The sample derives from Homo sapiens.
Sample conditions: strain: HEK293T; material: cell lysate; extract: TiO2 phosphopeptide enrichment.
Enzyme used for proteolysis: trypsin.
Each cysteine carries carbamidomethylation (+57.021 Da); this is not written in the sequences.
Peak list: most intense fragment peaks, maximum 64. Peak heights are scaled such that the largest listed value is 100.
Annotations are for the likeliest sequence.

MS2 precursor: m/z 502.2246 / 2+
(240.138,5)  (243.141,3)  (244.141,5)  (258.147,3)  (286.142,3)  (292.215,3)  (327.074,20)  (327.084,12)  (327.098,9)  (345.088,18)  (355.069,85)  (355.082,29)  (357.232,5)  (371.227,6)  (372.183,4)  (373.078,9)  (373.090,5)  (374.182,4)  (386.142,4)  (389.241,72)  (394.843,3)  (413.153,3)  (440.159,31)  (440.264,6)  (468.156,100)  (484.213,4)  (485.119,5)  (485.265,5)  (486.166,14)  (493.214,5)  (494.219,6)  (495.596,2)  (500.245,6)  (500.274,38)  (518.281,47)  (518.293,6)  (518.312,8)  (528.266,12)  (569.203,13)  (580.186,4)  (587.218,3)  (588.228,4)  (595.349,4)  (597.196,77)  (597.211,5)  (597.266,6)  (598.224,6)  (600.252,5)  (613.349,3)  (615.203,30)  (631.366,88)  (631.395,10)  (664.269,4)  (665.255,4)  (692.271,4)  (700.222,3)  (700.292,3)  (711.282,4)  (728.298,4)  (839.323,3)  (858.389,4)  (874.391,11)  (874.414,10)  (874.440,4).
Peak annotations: 389.24 (y(3) +LEK), 518.28 (y(4) +E), 631.37 (y(5) +L), 874.39 (y(6) +Y(ph)), 373.08 (b(2) +EY(ph)), 486.17 (b(3) +L), 615.20 (b(4) +E), 728.30 (b(5) +L), 258.15 (y(2)-H2O), 371.23 (y(3)-H2O), 500.27 (y(4)-H2O), 613.35 (y(5)-H2O), 355.07 (b(2)-H2O), 468.16 (b(3)-H2O), 597.20 (b(4)-H2O), 839.32 (b(6)-H2O), 345.09 (a(2)), 700.29 (a(5)), 493.21 (parent-H2O++)
Peptide candidates:
#1 EY(ph)LELEK	very strong
Mods: phosphorylation on Y2; Molecular formula: C42H67N8O18P; Monoisotopic mass: 1002.4311 Da; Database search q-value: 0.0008; Protein: Protein HEXIM1 (HEXIM1, O94992); Protein positions: 290-296; Species: Homo sapiens; Observed mass: 1002.435 Da